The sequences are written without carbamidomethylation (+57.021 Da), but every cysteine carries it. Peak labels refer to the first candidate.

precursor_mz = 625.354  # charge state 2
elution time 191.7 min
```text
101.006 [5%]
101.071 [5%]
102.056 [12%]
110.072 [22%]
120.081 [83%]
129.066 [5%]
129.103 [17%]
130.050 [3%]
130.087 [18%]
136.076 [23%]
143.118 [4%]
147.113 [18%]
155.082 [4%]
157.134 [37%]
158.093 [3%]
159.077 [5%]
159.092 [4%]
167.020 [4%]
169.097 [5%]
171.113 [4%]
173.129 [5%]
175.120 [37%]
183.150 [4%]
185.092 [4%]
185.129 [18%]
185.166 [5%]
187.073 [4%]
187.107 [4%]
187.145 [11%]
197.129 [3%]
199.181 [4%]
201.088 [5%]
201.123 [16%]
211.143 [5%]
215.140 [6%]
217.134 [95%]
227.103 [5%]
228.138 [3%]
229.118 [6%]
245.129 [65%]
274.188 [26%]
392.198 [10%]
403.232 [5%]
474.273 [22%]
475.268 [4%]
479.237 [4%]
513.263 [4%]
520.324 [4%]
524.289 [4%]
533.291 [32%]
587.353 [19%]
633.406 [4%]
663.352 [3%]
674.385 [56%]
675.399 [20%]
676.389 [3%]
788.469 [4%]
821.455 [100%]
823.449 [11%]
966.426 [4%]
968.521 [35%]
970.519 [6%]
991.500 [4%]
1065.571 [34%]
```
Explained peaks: {"175.120": "y1", "274.188": "y2", "403.232": "y3", "474.273": "y4", "587.353": "y5", "674.385": "y6", "821.455": "y7", "968.521": "y8", "1065.571": "y9", "533.291": "y9(2+)", "185.129": "b2", "663.352": "b6", "158.093": "y1-17", "524.289": "y9-18(2+)", "157.134": "a2", "173.129": "int. SL-28", "183.150": "int. LP-28", "201.088": "int. AE", "201.123": "int. SL", "211.143": "int. LP", "217.134": "int. PF-28", "229.118": "int. EV", "245.129": "int. PF", "392.198": "int. PFF", "102.056": "imm. E", "120.081": "imm. F"}
Candidate sequences:
  ALPFFSLAEVR (confident)
Chemical formula: C60H92N14O15
Calculated mass: 1248.6867 Da
Explained intensity: 73%
Bonds covered: 9 of 10
Source protein: Myogenesis-regulating glycosidase (MYORG, Q6NSJ0)
Residues: 494-504
Neutral mass: 1248.693 Da
Order taken from the database: A1-L2

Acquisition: The sample under study is from Homo sapiens. Sample conditions: method: Q Exactive, LC-MS/MS. Note that fragmentation was by HCD.